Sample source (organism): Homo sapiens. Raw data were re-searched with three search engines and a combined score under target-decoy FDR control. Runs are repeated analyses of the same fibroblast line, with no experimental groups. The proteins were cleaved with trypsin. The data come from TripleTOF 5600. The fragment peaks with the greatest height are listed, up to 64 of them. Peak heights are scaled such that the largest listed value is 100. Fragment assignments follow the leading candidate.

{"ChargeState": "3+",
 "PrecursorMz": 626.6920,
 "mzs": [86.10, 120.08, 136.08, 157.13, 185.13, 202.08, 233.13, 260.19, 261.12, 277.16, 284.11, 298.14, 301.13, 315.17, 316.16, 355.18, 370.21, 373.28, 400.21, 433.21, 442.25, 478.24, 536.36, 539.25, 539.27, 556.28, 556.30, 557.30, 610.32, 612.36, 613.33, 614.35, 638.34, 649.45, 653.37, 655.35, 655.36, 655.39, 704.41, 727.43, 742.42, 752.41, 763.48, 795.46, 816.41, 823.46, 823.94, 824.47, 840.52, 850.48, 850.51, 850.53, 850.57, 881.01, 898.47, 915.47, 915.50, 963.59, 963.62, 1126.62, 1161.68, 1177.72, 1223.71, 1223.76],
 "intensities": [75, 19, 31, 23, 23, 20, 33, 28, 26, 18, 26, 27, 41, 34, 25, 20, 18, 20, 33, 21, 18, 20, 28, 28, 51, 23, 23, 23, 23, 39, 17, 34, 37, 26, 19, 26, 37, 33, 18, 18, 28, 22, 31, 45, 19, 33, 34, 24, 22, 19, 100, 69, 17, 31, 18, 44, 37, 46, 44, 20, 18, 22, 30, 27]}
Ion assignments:
260.19 → y2 +IK
373.28 → y3 +L
763.48 → y6 +NIY
850.51 → y7 +S
963.59 → y8 +I
1223.71 → y10 +PY
612.36 → y10^2
442.25 → b4
556.28 → b5 +N
655.36 → b6 +V
752.41 → b7 +P
915.47 → b8 +Y
653.37 → y11-NH3^2
539.27 → b5-NH3
638.34 → b6-NH3
315.17 → internal ISN
86.10 → imm L/I
136.08 → imm Y
Shortlist:
- VGVWNVPYISNIYLIK, firm, 99%
Intensity explained: 36%
Cleavages seen: 9 of 15
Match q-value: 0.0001
Protein match: Procollagen-lysine,2-oxoglutarate 5-dioxygenase 1 (PLOD1, Q02809)
Protein's organism: Homo sapiens
Neutral mass: 1877.054 Da
Order not shown by the fragments: V1-W4, N11-Y13, I15-K16